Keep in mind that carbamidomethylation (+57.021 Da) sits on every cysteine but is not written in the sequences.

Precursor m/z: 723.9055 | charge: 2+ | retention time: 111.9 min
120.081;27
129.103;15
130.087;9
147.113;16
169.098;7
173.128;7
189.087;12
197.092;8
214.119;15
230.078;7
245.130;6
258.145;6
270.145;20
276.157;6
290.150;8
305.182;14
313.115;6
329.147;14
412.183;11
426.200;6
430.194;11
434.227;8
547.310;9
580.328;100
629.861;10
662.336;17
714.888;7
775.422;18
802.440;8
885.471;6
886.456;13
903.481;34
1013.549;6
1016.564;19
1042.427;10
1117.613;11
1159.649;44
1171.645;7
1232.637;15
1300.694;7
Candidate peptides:
* TSVPFLGREALEK (0.90)
Molecular formula: C65H107N17O20
Explained intensity: 51%
Cleavages seen: 5 of 12
Protein: Sarcosine dehydrogenase, mitochondrial (Sardh, Q99LB7)
Observed mass: 1445.796 Da
Stretches of unproven order: T1-S2, P4-L6, G7-L11
Peak labels: immonium F 120.081; y(1)-H2O 129.103; y(1)-NH3 130.087; y(1) 147.113; b(2) 189.087; int PF 245.130; y(2)-H2O 258.145; b(3)-H2O 270.145; y(2) 276.157; y(10)++ 580.328; y(11)++ 629.861; y(7) 802.440; y(10) 1159.649; b(11) 1171.645; b(12) 1300.694

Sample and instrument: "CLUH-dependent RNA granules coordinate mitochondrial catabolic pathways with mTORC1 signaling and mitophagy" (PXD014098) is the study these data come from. Sampled organism(s): Mus musculus. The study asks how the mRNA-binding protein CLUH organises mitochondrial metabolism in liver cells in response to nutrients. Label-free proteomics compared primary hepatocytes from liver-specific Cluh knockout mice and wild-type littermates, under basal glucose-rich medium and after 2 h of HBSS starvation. Recorded for this sample: material: primary hepatocytes; genotype: liver-specific Cluh knockout. Enzymatic digestion was performed using trypsin. Run on Q Exactive, fragmented with HCD.